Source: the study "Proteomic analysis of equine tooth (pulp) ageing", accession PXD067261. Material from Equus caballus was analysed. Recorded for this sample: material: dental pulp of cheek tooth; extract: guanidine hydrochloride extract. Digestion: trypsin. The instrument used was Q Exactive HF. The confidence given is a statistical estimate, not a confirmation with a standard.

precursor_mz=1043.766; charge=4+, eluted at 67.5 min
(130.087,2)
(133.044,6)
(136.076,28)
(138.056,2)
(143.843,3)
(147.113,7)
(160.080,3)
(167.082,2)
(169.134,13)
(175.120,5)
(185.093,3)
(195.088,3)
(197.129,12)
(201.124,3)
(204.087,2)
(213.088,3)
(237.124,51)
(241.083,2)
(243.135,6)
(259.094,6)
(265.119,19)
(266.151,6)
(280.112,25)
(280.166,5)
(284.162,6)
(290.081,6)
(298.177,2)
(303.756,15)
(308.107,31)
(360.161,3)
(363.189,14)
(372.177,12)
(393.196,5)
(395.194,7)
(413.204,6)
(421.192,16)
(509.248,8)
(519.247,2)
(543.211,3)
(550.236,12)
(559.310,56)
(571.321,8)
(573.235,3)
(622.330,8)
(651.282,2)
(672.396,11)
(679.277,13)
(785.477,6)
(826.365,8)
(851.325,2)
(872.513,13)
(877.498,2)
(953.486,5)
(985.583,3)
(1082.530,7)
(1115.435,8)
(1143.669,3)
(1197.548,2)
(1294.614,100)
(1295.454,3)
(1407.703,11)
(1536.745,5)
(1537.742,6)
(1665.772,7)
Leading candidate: TYYDPSVC[Carbamidomethyl]EPVTYGQLQQQC[Carbamidomethyl]RPDQLTGLSLLPVSEK as its M+2 isotope [fairly confident]
Intensity explained: 40%; Backbone bonds with an ion: 11 of 35; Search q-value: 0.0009; Organism: Equus caballus; Measured neutral mass: 4171.035 Da (M+2 peak); Order not fixed by the main ion series: T1-Y2, Y3-D4, P5-V7, C8-E9, P10-L25, T26-L28, P32-V33, S34-E35
Explained peaks:
y1+ 147.11
y3+ 363.19
y5+ 559.31
y6+ 672.40
y7+ 785.48
y8+ 872.51
y11+ 1143.67
b2+ 265.12
b4+ 543.21
b7+ 826.37
b9+ 1115.44
y1-NH3+ 130.09
a2+ 237.12
int. PSV-H2O 266.15
int. PVT-H2O 280.17
int. PSV 284.16
int. PVT 298.18
int. PVSE 413.20
int. PSVC[Carbamidomethyl]E 573.24
imm. C(cam) 133.04
imm. Y 136.08